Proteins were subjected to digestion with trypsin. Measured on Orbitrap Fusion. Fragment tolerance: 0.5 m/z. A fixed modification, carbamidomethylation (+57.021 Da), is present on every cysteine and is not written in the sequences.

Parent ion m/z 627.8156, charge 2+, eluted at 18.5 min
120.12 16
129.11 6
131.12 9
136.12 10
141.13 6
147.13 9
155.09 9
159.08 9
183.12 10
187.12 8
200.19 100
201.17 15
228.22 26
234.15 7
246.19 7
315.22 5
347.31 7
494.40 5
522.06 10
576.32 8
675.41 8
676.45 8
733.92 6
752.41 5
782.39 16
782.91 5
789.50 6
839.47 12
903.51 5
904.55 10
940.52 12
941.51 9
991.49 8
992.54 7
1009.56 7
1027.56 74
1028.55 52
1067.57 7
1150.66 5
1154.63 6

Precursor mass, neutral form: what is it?
By the relation M = (m/z − 1.00728) × 2, M is 1253.617 Da.

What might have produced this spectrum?
1. NISTSEEFTVK	0.99

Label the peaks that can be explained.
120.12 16 F immonium
129.11 6 y(1)-H2O+
131.12 9 ?
136.12 10 ?
141.13 6 ?
147.13 9 y(1)+
155.09 9 ?
159.08 9 ?
183.12 10 ?
187.12 8 ?
200.19 100 a(2)+
201.17 15 ?
228.22 26 b(2)+
234.15 7 ?
246.19 7 y(2)+
315.22 5 b(3)+
347.31 7 y(3)+
494.40 5 y(4)+
522.06 10 ?
576.32 8 ?
675.41 8 ?
676.45 8 ?
733.92 6 ?
752.41 5 y(6)+
782.39 16 ?
782.91 5 ?
789.50 6 ?
839.47 12 y(7)+
903.51 5 ?
904.55 10 ?
940.52 12 y(8)+
941.51 9 y(8)+ iso1
991.49 8 b(9)-H2O+
992.54 7 ?
1009.56 7 ?
1027.56 74 y(9)+
1028.55 52 y(9)+ iso1
1067.57 7 ?
1150.66 5 ?
1154.63 6 ?

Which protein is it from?
Uncharacterized protein (Nmar_1397, A9A3N1), residues 148 to 158.

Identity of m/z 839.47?
The peak at m/z 839.47 is y(7)+: the last 7 residues (SEEFTVK), charge 1+.

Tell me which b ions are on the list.
b2 and b3.

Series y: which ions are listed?
y1, y2, y3, y4, y6, y7, y8 and y9.